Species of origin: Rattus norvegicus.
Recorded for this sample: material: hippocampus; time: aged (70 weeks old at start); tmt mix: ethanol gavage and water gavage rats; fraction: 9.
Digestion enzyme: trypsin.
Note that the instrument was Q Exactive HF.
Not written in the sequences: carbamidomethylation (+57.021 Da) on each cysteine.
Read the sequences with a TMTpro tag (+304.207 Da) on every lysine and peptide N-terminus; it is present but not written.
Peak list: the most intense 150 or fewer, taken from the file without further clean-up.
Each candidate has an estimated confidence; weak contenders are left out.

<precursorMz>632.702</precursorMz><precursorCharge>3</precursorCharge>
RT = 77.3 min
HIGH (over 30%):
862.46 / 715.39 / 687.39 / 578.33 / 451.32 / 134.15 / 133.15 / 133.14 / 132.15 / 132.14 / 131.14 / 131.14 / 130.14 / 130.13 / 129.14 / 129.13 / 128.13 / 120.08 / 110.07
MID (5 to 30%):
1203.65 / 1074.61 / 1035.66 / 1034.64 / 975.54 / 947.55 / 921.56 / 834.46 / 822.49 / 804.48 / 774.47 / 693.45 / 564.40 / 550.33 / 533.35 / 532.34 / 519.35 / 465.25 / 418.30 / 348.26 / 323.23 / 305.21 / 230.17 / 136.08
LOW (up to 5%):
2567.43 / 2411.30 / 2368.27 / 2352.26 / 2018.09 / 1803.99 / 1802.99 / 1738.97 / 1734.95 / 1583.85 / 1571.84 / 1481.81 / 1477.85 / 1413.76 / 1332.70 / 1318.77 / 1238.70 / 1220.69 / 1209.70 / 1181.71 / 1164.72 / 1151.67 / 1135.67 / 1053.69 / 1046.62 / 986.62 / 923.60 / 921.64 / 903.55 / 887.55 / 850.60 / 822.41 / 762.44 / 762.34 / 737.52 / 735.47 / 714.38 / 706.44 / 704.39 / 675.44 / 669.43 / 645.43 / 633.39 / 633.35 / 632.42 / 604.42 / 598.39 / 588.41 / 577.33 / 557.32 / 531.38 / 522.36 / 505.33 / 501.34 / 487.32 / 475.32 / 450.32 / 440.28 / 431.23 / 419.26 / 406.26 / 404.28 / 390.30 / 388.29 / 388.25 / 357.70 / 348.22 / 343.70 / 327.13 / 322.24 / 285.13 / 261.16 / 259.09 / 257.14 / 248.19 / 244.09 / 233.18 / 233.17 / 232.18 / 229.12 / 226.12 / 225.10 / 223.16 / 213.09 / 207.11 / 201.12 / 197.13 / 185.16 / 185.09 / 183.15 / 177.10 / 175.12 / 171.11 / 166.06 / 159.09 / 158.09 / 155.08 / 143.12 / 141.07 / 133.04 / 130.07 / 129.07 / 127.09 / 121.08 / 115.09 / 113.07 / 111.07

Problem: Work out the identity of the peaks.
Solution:
ion	m/z
imm. H	110.07
imm. H M+1	111.07
imm. F	120.08
imm. F M+1	121.08
reporter	128.13
reporter	129.13
reporter	129.14
reporter	130.13
reporter	130.14
reporter	131.14
reporter	131.14
reporter	132.14
reporter	132.15
imm. C(cam)	133.04
reporter	133.14
reporter	133.15
reporter	134.15
int(VE-CO)	201.12
int(VE)	229.12
int(FL-CO)	233.17
int(HF-CO)	257.14
int(EE)	259.09
int(FL)	261.16
int(HF)	285.13
cleaved tag	305.21
y1	451.32
b1	465.25
a2	550.33
y2	564.40
b2	578.33
y3-H2O	675.44
a3	687.39
y3	693.45
b9-H2O++	714.38
b3	715.39
y4-H2O	804.48
y4	822.49
a4	834.46
b4	862.46
y5-H2O	903.55
y5	921.56
a5	947.55
b5	975.54
y6	1034.64
a6	1046.62
b6	1074.61
y7	1181.71
b7	1203.65
y8	1318.77
b8	1332.70

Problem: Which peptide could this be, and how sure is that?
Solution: CLHFLVEELK
Estimated confidence: confident, 99%
Runners-up: -

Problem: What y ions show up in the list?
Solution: y1, y2, y3, y4, y5, y6, y7 and y8.

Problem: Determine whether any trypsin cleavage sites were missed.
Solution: Zero.

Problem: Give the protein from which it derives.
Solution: Mitofusin-1 (Mfn1, Q8R4Z9), residues 260 to 269.

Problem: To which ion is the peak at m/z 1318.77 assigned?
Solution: For m/z 1318.77, the assignment is y8: the last 8 residues (HFLVEELK), charge 1+.